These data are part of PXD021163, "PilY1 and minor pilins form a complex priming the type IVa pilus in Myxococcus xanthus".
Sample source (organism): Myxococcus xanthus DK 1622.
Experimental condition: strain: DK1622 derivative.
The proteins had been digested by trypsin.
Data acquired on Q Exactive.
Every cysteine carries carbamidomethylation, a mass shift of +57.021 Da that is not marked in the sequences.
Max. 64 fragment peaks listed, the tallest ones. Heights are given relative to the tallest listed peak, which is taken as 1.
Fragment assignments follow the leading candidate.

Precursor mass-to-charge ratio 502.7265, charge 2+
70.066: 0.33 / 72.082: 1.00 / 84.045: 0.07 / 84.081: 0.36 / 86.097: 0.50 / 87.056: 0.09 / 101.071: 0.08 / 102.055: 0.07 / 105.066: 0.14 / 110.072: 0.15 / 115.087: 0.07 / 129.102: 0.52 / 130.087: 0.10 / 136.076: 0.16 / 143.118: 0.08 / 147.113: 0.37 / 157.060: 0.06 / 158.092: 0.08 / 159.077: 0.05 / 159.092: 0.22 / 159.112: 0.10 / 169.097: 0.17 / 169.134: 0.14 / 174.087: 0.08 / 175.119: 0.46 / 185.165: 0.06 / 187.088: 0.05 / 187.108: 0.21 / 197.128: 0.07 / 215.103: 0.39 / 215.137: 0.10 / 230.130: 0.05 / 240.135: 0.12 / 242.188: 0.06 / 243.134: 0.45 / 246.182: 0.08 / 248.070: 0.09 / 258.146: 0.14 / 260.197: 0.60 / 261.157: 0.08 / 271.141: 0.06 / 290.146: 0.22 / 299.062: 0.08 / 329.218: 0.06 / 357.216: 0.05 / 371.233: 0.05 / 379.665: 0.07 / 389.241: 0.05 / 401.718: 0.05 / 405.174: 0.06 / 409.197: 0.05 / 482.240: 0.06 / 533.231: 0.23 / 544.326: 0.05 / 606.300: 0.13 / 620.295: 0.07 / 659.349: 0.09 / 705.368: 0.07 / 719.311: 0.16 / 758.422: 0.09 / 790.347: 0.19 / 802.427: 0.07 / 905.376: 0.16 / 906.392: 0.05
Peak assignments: y1 (175.119), y2 (290.146), y3 (405.174), y4 (533.231), y5 (719.311), y6 (790.347), y7 (905.376), b2 (215.103), y1-17 (158.092), a2 (187.108), a3 (258.146), immonium V (72.082), immonium Q-17 (84.045), immonium Q (101.071), immonium W (159.092)
Possible sequences:
- VDAWQDDR [0.99]
Mods: none | Elemental formula: C42H61N13O16 | Calculated monoisotopic mass: 1003.4359 Da | Backbone bonds with an ion: 7 of 7 | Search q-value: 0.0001 | Protein match: Thioesterase family domain protein (MXAN_0072, Q1DG68) | Position in protein: 131-138 | Protein's organism: Myxococcus xanthus | Neutral mass: 1003.438 Da